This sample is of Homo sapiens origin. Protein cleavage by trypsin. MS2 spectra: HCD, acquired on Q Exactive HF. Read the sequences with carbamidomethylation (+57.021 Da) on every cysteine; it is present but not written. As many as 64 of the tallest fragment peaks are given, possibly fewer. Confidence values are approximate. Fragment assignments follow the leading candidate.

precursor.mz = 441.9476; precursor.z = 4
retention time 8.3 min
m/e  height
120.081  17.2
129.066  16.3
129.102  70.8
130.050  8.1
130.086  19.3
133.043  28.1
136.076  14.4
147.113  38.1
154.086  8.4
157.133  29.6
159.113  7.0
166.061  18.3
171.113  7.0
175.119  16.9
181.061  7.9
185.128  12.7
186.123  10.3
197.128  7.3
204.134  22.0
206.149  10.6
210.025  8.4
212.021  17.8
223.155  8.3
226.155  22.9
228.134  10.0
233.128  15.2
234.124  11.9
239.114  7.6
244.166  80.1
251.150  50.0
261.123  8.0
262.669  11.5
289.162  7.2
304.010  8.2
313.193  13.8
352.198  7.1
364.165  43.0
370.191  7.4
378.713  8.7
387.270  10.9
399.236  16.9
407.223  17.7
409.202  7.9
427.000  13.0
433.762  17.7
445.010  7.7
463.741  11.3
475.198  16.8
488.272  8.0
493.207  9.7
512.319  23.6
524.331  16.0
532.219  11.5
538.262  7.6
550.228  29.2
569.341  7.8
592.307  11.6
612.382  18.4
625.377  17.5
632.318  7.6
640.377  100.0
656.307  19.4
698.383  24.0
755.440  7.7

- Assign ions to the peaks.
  [(147.11, "y1"), (204.13, "y2"), (364.17, "y3"), (493.21, "y4"), (550.23, "y5"), (251.15, "b2"), (352.20, "b3"), (538.26, "b5"), (463.74, "b8++"), (129.10, "y1-H2O"), (130.09, "y1-NH3"), (186.12, "y2-H2O"), (475.20, "y4-H2O"), (532.22, "y5-H2O"), (223.16, "a2"), (133.04, "Imm-C(cam)"), (136.08, "Imm-Y")]

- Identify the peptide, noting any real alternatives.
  {"IHTGEKPYECGECGK": 0.99}

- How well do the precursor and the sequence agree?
  +0.3 ppm, based on a calculated m/z of 441.9475.

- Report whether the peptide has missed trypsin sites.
  The peptide contains none.